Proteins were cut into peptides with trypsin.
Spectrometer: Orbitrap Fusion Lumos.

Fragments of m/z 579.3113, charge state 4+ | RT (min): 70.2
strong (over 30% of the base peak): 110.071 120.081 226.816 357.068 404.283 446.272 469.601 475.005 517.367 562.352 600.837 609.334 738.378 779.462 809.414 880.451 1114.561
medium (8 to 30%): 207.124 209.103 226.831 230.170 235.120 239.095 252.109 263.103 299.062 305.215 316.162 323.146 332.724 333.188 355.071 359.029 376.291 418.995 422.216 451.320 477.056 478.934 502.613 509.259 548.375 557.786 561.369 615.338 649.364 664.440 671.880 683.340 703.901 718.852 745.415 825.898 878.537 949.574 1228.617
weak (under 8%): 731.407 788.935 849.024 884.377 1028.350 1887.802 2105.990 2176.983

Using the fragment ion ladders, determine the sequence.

Neutral mass 2313.216 Da (precursor m/z 579.3113, 4+).

y series read C-terminus first; origin at water plus a proton (19.018):
y 333.188: +314.170 = residues not identified by this step
y 446.272: +113.084 = L/I
y 609.334: +163.062 = Y
y 738.378: +129.044 = E
y 809.414: +71.036 = A
y 880.451: +71.037 = A
y 1114.561: +234.110 = a gap that may be A + Y, or F + S, or H + P (this step gives no order)
y 1228.617: +114.056 = N
Beyond the last y ion, up to the whole peptide (MH+): 1085.61 = residues not identified by this step

Stepping through the b ions from the N-terminus, beginning from a proton (1.007):
b1 404.283: +403.276 = V with the terminal +304.21
b2 517.367: +113.084 = L/I
b3 664.440: +147.073 = F
b4 779.462: +115.022 = D
b5 878.537: +99.075 = V
b6 949.574: +71.037 = A

Between the cleavages of b 949.574 and y 1228.617, by the precursor mass: 137.04 = H

Partial sequence: [TMTpro]-VLFDVAHN{234.110}AAEYL{314.170}. Leu and Ile weigh the same, so both are written L.

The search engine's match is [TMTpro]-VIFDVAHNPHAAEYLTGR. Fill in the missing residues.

- PH: calculated 234.112, observed 234.110
- TGR: calculated 314.170, observed 314.170
Total: 2313.219 Da calculated, 2313.216 Da from the precursor.

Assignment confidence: very strong
Fragment annotation: {"y3 +TGR": 333.19, "y4 +L": 446.27, "y5 +Y": 609.33, "y6 +E": 738.38, "y7 +A": 809.41, "y8 +A": 880.45, "y9^2 +H": 509.26, "y10 +P": 1114.56, "y10^2": 557.79, "y11 +N": 1228.62, "y12^2 +H": 683.34, "y13^2 +A": 718.85, "y15^2 +DV": 825.90, "b1 +[TMTpro]-V": 404.28, "b2 +I": 517.37, "b3 +F": 664.44, "b4 +D": 779.46, "b5 +V": 878.54, "b6 +A": 949.57, "b8^2 +HN": 600.84, "b9^2 +P": 649.36, "b10^3 +H": 478.93, "b11^3 +A": 502.61, "b12^2 +A": 788.94, "y3-NH3": 316.16, "a1": 376.29, "PH-CO internal": 207.12, "AH internal": 209.10, "PH internal": 235.12, "HN internal": 252.11, "FD internal": 263.10, "AHN internal": 323.15, "VAHN internal": 422.22, "Imm-H": 110.07, "Imm-F": 120.08, "intact tag": 305.22}